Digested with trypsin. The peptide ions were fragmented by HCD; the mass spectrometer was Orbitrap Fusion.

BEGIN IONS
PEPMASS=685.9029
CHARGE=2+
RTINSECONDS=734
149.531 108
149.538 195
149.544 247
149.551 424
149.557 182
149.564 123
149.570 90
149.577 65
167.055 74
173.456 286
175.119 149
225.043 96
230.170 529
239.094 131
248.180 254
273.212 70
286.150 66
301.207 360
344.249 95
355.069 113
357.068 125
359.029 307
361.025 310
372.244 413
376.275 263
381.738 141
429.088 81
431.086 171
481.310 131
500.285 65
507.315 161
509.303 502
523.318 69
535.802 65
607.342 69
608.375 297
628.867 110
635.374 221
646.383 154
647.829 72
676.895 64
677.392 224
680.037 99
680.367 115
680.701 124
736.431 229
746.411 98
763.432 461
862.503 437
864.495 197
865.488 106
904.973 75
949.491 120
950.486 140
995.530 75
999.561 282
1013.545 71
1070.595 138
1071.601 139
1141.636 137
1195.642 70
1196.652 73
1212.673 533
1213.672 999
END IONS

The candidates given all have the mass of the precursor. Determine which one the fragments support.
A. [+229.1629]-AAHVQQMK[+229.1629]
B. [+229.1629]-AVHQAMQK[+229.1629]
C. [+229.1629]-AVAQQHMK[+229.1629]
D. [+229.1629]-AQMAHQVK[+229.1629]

[+229.1629]-AAHVQQMK[+229.1629], listed as A. Match counts for b and y ions: 16 for A, 7 for B, 7 for C and 5 for D.

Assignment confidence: 0.99
Peak labels:
230.170: cleaved tag
273.212: a1
301.207: b1
344.249: a2
372.244: b2
376.275: y1
481.310: a3
500.285: y6^2+
507.315: y2
509.303: b3
535.802: y7^2+
608.375: b4
635.374: y3
676.895: precursor-H2O^2+
677.392: precursor-NH3^2+
736.431: b5
746.411: y4-NH3
763.432: y4
862.503: y5
864.495: b6
995.530: b7
999.561: y6
1070.595: y7
1071.601: y7 13C